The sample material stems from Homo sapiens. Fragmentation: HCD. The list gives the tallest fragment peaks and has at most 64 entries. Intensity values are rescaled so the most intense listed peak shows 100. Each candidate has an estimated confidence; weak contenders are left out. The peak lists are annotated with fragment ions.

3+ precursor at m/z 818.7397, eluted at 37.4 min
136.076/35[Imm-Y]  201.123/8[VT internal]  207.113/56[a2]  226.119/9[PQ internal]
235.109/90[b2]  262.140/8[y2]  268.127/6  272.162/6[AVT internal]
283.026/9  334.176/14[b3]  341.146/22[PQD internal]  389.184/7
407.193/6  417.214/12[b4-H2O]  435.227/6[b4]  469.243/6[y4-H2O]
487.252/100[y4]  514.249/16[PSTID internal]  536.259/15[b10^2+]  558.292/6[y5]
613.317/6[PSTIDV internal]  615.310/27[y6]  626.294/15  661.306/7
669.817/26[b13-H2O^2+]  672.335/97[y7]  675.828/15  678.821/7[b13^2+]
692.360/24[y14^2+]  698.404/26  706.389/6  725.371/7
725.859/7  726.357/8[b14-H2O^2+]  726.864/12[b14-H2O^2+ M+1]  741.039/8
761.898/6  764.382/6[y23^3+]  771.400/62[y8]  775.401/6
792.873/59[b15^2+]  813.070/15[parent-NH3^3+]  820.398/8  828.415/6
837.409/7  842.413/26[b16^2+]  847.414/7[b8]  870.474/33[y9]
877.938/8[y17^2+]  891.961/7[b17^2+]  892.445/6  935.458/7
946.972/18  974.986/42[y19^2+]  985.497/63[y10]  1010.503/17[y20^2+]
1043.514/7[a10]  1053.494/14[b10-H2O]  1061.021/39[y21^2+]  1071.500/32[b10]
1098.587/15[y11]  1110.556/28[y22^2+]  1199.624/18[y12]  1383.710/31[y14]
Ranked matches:
* YAVTAGHFSHPSTIDVVGGAPQDK (0.99)
Chemical formula: C109H164N30O35 | Precursor mass error: -0.1 ppm | Share of listed intensity explained: 86% | Source protein: Integrin alpha-9 (ITGA9, Q13797) | Organism: Homo sapiens | Order not shown by the fragments: G6-H7, S9-H10, P11-S12, P21-Q22, D23-K24